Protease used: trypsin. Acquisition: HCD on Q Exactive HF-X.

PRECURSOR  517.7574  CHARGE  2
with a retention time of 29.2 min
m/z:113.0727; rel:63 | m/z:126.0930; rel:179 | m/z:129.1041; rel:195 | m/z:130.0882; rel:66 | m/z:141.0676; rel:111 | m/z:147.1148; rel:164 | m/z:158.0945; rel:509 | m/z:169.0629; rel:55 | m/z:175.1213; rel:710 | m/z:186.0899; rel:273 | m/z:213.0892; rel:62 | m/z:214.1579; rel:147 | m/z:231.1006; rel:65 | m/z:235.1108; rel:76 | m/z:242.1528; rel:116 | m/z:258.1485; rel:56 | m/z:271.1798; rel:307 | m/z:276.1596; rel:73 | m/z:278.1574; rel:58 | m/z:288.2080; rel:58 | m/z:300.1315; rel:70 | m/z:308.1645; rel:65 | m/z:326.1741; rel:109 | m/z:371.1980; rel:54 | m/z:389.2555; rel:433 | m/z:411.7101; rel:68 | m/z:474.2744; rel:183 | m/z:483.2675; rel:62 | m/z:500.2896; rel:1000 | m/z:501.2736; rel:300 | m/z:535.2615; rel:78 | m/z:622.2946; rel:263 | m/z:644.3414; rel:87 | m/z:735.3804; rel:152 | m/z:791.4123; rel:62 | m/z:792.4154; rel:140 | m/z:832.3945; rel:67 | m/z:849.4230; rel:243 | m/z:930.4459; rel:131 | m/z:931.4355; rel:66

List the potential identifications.
NANLSEQMK
Probability: 99%

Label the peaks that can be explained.
y1 at 147.1148, y2 at 278.1574, y4 at 535.2615, y5 at 622.2946, y6 at 735.3804, y7 at 849.4230, b2 at 186.0899, b3 at 300.1315, y1-H2O at 129.1041, y1-NH3 at 130.0882, y7-NH3 at 832.3945, b2-NH3 at 169.0629, a2 at 158.0945

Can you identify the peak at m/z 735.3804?
Assignment for m/z 735.3804: y6, i.e. the last 6 residues (LSEQMK), charge 1+.

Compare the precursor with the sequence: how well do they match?
Against the calculated m/z of 517.7504, the error is +13.5 ppm.

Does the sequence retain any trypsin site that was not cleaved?
Count: 0.